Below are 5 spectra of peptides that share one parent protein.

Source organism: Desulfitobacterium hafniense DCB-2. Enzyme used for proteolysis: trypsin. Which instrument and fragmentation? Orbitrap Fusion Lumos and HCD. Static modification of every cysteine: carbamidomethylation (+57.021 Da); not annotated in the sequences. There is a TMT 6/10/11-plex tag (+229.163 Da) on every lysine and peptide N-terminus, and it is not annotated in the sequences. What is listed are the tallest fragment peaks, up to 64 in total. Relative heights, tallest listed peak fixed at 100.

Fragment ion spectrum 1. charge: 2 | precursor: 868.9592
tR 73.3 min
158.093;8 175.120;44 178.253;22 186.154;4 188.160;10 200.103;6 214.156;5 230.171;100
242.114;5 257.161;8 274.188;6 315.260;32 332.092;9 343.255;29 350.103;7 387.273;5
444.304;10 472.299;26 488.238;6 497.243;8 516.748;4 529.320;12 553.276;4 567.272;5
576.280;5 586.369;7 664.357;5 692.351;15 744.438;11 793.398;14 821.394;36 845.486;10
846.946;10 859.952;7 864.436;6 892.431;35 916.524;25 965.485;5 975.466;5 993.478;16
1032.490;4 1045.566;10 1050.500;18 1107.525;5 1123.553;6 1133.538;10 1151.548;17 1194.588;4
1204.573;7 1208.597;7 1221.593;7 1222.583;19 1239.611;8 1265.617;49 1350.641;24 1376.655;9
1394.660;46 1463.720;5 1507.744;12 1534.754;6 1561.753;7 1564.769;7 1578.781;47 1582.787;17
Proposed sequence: IEGM[Dioxidation]EATGTAQIVR (prob. 90%)
Explained peaks: y1 +R = 175.120, y2 +V = 274.188, y3 +I = 387.273, y5 +AQ = 586.369, y7 +GT = 744.438, y8 +T = 845.486, y9 +A = 916.524, y10 +E = 1045.566, y11 +M[Dioxidation] = 1208.597, y12 +G = 1265.617, y13 +E = 1394.660, b1 +I = 343.255, b2 +E = 472.299, b3 +G = 529.320, b4 +M[Dioxidation] = 692.351, b5 +E = 821.394, b6 +A = 892.431, b7 +T = 993.478, b8 +G = 1050.500, b9 +T = 1151.548, b10 +A = 1222.583, b11 +Q = 1350.641, b12 +I = 1463.720, y1-NH3 = 158.093, y2-NH3 = 257.161, y13-H2O = 1376.655, b7-H2O = 975.466, b8-H2O = 1032.490, b9-H2O = 1133.538, b10-H2O = 1204.573, a1 = 315.260, a2 = 444.304, a4 = 664.357, a5 = 793.398, a6 = 864.436, a7 = 965.485, a9 = 1123.553, a10 = 1194.588, precursor-H2O²⁺ = 859.952, internal AQ = 200.103, internal EGM[Dioxidation]-H2O = 332.092, internal EGM[Dioxidation] = 350.103, intact tag = 230.171

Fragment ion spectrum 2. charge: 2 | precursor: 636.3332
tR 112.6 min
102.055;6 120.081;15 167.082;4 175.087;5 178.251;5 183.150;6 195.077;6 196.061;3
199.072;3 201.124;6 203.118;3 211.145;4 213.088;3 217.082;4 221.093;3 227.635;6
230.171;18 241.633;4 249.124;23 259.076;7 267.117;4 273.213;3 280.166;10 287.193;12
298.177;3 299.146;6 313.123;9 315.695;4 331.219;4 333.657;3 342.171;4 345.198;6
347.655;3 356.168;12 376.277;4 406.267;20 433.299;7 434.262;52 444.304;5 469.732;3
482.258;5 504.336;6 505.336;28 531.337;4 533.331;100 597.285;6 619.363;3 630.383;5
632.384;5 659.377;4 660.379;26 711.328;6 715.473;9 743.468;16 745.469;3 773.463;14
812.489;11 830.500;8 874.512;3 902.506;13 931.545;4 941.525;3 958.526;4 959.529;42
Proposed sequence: GFVPLSEM[Oxidation]F (prob. 99%)
Explained peaks: y2 +M[Oxidation]F = 313.123, b1 +G = 287.193, b2 +F = 434.262, b3 +V = 533.331, b4 +P = 630.383, b5 +L = 743.468, b6 +S = 830.500, y2-CH4SO = 249.124, b6-H2O = 812.489, b7-H2O = 941.525, a2 = 406.267, a3 = 505.336, a5 = 715.473, internal PL-CO = 183.150, internal SE-H2O = 199.072, internal LS = 201.124, internal PL = 211.145, internal SE = 217.082, internal PLS-H2O = 280.166, internal PLS = 298.177, immonium E = 102.055, immonium F = 120.081, intact tag = 230.171

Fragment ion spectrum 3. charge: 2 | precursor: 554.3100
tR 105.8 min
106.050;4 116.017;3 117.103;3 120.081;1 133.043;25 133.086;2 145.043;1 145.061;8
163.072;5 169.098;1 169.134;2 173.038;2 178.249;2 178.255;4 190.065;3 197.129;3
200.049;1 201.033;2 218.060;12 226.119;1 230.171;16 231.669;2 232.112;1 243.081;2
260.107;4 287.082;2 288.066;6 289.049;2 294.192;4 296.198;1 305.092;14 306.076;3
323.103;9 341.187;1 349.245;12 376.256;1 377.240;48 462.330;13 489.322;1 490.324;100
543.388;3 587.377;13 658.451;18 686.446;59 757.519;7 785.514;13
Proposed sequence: FIPVVCGS (prob. 99%)
Explained peaks: y1 +S = 106.050, y2 +G = 163.072, y3 +C = 323.103, b1 +F = 377.240, b2 +I = 490.324, b3 +P = 587.377, b4 +V = 686.446, b5 +V = 785.514, y2-H2O = 145.061, y3-H2O = 305.092, a1 = 349.245, a2 = 462.330, a4 = 658.451, a5 = 757.519, internal PV-CO = 169.134, internal CG-CO = 190.065, internal PV = 197.129, internal CG = 218.060, internal VC-CO = 232.112, internal VC = 260.107, internal PVV = 296.198, immonium F = 120.081, immonium C(cam) = 133.043, intact tag = 230.171

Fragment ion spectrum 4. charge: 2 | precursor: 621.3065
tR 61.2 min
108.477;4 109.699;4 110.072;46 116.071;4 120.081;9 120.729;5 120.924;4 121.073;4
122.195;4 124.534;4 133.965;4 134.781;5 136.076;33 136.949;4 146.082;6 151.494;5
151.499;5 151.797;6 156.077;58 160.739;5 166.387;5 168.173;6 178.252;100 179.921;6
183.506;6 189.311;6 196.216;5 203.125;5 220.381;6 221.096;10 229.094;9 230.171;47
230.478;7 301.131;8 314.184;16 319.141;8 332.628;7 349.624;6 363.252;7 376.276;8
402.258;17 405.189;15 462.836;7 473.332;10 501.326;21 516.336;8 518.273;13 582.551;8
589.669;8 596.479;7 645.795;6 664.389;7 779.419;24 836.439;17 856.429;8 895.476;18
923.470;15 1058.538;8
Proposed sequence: ATVYDGSYH (prob. 99%)
Explained peaks: y1 +H = 156.077, y2 +Y = 319.141, b2 +AT = 402.258, b3 +V = 501.326, b4 +Y = 664.389, b5 +D = 779.419, b6 +G = 836.439, b7 +S = 923.470, y2-H2O = 301.131, a3 = 473.332, a7 = 895.476, immonium H = 110.072, immonium Y = 136.076, intact tag = 230.171

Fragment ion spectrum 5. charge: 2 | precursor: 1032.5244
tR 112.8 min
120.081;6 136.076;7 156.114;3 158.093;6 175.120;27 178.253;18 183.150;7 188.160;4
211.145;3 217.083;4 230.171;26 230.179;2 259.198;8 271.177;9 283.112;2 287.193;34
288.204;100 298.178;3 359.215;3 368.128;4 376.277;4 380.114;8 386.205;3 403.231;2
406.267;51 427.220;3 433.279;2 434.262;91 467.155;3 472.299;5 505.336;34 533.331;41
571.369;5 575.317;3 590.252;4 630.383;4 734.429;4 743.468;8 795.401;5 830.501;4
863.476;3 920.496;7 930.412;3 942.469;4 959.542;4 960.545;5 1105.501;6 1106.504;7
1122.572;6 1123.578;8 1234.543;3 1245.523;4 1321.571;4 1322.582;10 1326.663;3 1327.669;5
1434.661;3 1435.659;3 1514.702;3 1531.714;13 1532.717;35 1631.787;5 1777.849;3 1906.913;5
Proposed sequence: GFVPLSEM[Dioxidation]FGYATDLR (prob. 90%)
Explained peaks: y1 +R = 175.120, y2 +L = 288.204, y3 +D = 403.231, y5 +AT = 575.317, y7 +GY = 795.401, y8 +F = 942.469, y9 +M[Dioxidation] = 1105.501, y10 +E = 1234.543, y11 +S = 1321.571, y12 +L = 1434.661, y13 +P = 1531.714, y15 +FV = 1777.849, b1 +G = 287.193, b2 +F = 434.262, b3 +V = 533.331, b4 +P = 630.383, b5 +L = 743.468, b6 +S = 830.501, b7 +E = 959.542, b8 +M[Dioxidation] = 1122.572, b10 +FG = 1326.663, y1-NH3 = 158.093, y2-NH3 = 271.177, y3-NH3 = 386.205, a1 = 259.198, a2 = 406.267, a3 = 505.336, internal PL-CO = 183.150, internal PL = 211.145, internal SE = 217.083, internal PLS = 298.178, internal M[Dioxidation]FG = 368.128, internal SEM[Dioxidation] = 380.114, internal PLSE = 427.220, internal PLSEM[Dioxidation] = 590.252, immonium F = 120.081, immonium Y = 136.076, intact tag = 230.171, b7+i = 960.545, y9+i = 1106.504, y12+i = 1435.659

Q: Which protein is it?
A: Elongation factor G (fusA, B8G1W3).

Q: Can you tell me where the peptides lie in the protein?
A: FIPVVCGS (253-260), ATVYDGSYH (563-571), IEGMEATGTAQIVR (629-642), GFVPLSEMF (643-651), GFVPLSEMFGYATDLR (643-658).

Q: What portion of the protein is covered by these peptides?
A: The sequence coverage is 47 of 692 residues, equal to 7%.